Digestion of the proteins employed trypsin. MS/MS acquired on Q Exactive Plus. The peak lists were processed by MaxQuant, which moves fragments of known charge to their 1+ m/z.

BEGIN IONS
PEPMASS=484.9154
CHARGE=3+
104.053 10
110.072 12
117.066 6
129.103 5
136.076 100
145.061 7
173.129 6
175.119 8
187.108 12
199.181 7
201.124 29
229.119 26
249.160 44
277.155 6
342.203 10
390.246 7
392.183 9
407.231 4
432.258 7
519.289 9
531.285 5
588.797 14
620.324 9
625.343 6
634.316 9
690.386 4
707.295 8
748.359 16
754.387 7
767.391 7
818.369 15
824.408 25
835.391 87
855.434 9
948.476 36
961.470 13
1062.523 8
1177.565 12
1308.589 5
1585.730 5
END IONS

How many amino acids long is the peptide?
It has 12 residues.

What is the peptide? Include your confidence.
YLDLISNDESRK
Conf.: 0.99

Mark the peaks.
390.246 is y3+; 519.289 is y4+; 634.316 is y5+; 748.359 is y6+; 835.391 is y7+; 948.476 is y8+; 531.285 is y9++; 588.797 is y10++; 277.155 is b2+; 392.183 is b3+; 129.103 is y1-H2O+; 818.369 is y7-NH3+; 249.160 is a2+; 173.129 is internal-IS-CO; 201.124 is internal-IS; 229.119 is internal-LD; 342.203 is internal-LDL; 136.076 is immonium Y

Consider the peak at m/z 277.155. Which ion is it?
The ion observed at m/z 277.155 is b2+. It represents the first 2 residues (YL), charge 1+.

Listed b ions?
b2 and b3.

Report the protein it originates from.
Lysine--tRNA ligase (lysS, A0A6S5JWU2), residues 171 to 182; it is shared, with other genes numbering 1.